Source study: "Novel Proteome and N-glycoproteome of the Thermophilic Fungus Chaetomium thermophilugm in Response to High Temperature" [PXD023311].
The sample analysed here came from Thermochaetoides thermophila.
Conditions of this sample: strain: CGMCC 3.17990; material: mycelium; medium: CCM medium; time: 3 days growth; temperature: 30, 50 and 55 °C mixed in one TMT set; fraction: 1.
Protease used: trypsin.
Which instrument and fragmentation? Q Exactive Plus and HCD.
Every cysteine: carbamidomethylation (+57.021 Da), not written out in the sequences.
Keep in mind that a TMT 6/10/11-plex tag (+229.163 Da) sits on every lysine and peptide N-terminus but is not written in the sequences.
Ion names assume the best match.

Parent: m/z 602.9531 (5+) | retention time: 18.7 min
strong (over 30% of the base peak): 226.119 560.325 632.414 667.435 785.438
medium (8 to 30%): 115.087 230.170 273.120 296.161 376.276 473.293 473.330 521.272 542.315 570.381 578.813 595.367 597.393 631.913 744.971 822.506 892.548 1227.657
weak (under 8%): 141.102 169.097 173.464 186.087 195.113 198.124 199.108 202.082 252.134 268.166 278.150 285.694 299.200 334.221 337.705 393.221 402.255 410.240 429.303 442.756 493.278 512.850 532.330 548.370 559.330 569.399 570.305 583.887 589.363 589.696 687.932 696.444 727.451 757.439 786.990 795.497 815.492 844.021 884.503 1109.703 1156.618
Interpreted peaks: 141.102 internal AP-CO; 169.097 internal AP; 186.087 internal NA; 195.113 internal PP; 198.124 internal PQ-CO; 199.108 internal PT; 202.082 internal SN; 226.119 internal PQ; 230.170 tag ion; 273.120 internal SNA; 278.150 internal PPT-H2O; 285.694 y3++; 296.161 internal PPT; 334.221 y4++; 376.276 y1; 402.255 b2; 429.303 internal AK; 473.293 b3; 473.330 y2; 512.850 y5++; 521.272 internal PPTPQ; 532.330 a4; 542.315 b4-H2O; 548.370 y6++; 560.325 b4; 570.381 y3; 583.887 y7++; 595.367 y13+++; 597.393 internal PAAK; 632.414 y8++; 667.435 y4; 687.932 y9-NH3++; 696.444 y9++; 744.971 y10++; 757.439 a6; 785.438 b6; 795.497 y11++; 822.506 internal PQPAAK; 844.021 y12++; 884.503 b7; 892.548 y13++; 1156.618 b10; 1227.657 b11
Putative peptide: ATASPQVSNAAPPTPQPAAKPPPK
Posterior probability: 99%
PTMs: only the fixed ones; Formula: C127[13C]12H227N32[15N]3O38; Theoretical neutral mass: 3009.7220 Da; Mass error: +2.4 ppm; Matched intensity: 83%; Bonds covered: 19 of 23; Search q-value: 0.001; Protein match: LisH domain-containing protein (CTHT_0047260, G0S9V0); Species: Chaetomium thermophilum